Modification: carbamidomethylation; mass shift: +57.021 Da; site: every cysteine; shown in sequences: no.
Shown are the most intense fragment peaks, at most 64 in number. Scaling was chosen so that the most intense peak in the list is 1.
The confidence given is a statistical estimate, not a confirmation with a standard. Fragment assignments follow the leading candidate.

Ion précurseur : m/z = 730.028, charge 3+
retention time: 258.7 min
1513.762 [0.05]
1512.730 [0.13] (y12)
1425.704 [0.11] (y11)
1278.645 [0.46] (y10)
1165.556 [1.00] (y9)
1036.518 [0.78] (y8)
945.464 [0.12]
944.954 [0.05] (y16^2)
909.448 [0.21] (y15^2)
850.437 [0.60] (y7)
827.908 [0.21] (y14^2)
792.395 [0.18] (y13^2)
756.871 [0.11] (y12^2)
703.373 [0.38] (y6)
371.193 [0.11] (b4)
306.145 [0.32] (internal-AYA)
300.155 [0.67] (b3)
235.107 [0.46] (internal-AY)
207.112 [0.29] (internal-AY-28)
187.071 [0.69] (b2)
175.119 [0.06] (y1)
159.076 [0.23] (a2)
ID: GEIAYAASFIEWFAEEAKR
Confidence: 99%
Chemical formula: C102H146N24O30
Calculated mass: 2187.0637 Da
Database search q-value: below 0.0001
From protein: Glutarate-semialdehyde dehydrogenase (davD, Q88RC0)
Location: 107-125
Residues the ladder does not order: G1-E2, A14-K18

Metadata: Sample: Pseudomonas putida KT2440. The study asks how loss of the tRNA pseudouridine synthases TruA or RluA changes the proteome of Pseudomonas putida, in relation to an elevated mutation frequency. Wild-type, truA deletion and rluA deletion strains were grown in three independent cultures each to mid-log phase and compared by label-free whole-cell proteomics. Recorded for this sample: strain: PaW85 (KT2440 isogenic); material: whole cells; genotype: truA deletion; medium: M9 glucose + casamino acids; time: mid-log phase. Protease: trypsin. Note that the instrument was LTQ Orbitrap XL.